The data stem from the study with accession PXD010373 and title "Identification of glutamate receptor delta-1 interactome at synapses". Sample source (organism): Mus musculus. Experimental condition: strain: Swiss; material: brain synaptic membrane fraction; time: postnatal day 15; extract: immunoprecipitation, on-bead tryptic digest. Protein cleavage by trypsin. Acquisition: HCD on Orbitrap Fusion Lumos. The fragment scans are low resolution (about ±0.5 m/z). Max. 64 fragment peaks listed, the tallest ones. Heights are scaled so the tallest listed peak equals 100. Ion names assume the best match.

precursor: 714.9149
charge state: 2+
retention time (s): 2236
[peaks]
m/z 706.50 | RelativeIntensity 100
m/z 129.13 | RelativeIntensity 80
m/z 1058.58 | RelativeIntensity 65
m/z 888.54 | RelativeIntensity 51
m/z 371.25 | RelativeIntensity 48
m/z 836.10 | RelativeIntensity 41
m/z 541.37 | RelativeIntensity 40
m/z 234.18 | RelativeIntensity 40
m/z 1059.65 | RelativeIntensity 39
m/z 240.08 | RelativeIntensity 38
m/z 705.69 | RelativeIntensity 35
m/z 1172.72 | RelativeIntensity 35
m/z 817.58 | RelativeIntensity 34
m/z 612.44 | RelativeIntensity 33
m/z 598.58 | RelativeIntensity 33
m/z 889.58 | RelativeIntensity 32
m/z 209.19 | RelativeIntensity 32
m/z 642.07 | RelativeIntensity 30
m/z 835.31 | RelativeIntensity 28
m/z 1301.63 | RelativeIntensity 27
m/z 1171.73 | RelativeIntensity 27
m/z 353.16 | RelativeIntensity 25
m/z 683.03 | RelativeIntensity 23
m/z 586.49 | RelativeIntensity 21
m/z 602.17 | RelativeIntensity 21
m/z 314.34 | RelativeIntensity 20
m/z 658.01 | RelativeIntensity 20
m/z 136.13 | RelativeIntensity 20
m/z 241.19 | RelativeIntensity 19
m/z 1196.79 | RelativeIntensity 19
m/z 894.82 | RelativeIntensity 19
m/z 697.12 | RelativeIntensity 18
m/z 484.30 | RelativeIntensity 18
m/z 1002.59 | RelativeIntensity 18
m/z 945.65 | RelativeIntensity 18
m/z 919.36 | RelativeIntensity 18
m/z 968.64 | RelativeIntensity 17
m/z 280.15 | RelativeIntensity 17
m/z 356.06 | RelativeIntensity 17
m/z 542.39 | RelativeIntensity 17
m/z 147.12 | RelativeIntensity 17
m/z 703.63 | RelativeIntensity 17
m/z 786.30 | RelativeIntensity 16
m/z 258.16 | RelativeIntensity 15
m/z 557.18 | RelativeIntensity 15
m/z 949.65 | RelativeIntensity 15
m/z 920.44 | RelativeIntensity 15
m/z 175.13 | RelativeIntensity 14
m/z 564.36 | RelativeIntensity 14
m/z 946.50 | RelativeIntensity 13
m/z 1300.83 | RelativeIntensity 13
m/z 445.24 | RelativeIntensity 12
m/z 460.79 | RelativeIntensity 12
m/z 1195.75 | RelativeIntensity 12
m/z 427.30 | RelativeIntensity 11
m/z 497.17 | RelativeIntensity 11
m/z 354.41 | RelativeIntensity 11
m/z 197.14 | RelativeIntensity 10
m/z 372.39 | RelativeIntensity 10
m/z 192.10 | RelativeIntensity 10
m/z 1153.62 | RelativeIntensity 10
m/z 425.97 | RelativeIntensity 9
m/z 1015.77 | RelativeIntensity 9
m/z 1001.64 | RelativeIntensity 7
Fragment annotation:
| m/z | ion |
|---|---|
| 147.12 | y1 |
| 234.18 | y2 |
| 484.30 | y4 |
| 817.58 | y7 |
| 888.54 | y8 |
| 1001.64 | y9 |
| 1058.58 | y10 |
| 1171.73 | y11 |
| 586.49 | y11(2+) |
| 1300.83 | y12 |
| 258.16 | b2 |
| 541.37 | b5 |
| 612.44 | b6 |
| 945.65 | b9 |
| 1195.75 | b11 |
| 598.58 | b11(2+) |
| 129.13 | y1-H2O |
| 240.08 | b2-H2O |
| 353.16 | y3-H2O or b3-H2O |
| 371.25 | y3 or b3 |
| 642.07 | b12(2+) or y12-H2O(2+) |
| 705.69 | precursor-H2O(2+) |
| 136.13 | imm(Y) |
| 542.39 | b5+i |
| 889.58 | y8+i |
| 946.50 | b9+i |
| 1059.65 | y10+i |
Proposed sequence: KELGIAGLYLHSK
Est. probability: 0.99
Chemical formula: C66H109N17O18
Monoisotopic mass: 1427.8136 Da
Intensity explained: 53%